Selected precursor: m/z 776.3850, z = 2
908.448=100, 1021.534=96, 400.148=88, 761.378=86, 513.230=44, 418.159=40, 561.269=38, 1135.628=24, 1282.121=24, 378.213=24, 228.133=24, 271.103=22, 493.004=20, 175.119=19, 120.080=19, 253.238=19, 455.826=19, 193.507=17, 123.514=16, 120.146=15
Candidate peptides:
1. (+42.01)-SSNSLLFSINNEGK - fairly confident
PTMs: acetylation on the N-terminus; Formula: C66H106N18O25; Precursor error: -1.4 ppm; Share of listed intensity explained: 71%; Cleavages seen: 5 of 13; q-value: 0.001
Peak identities:
- 561.269: y5
- 761.378: y7
- 908.448: y8
- 1021.534: y9
- 418.159: b4
- 400.148: b4-H2O
- 513.230: b5-H2O
- 228.133: int(IN)
- 120.080: immonium F

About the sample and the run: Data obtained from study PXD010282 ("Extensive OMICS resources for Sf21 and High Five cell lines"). Organisms in this study: Spodoptera frugiperda and Trichoplusia ni. Experimental condition: strain: High Five; material: cells; extract: tryptic peptides, high pH reversed-phase prefractionated; method: MaxQuant Andromeda peak list, HCD FTMS. Proteins were cut into peptides with trypsin. Where isotope peaks gave a fragment's charge, it was converted to its singly charged m/z.